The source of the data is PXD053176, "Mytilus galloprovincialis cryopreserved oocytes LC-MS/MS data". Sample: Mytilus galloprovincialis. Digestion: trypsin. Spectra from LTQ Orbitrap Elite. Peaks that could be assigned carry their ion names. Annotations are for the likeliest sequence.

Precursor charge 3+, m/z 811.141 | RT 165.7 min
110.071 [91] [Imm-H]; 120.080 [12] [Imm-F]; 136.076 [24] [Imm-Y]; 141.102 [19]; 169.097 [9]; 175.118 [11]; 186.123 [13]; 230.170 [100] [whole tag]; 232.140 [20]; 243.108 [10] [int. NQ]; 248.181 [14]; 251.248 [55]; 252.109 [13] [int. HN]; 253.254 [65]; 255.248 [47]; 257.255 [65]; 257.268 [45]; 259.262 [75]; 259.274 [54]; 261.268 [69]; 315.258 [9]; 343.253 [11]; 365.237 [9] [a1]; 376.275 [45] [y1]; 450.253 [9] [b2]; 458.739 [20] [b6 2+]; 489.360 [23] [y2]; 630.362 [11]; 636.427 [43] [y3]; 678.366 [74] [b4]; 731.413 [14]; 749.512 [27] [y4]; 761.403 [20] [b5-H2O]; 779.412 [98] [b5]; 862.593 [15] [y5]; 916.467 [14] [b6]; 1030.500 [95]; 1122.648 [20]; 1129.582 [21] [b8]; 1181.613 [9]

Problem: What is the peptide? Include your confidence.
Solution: (+229.16)-YGIDTHNVVVNQLLFLK(+229.16), 0.99

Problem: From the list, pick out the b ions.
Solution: b2, b4, b5, b6 and b8.

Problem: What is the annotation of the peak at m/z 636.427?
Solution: That peak, m/z 636.427, is y3: the last 3 residues (FLK), charge 1+.

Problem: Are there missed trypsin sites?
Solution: No.

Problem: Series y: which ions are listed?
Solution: y1, y2, y3, y4 and y5.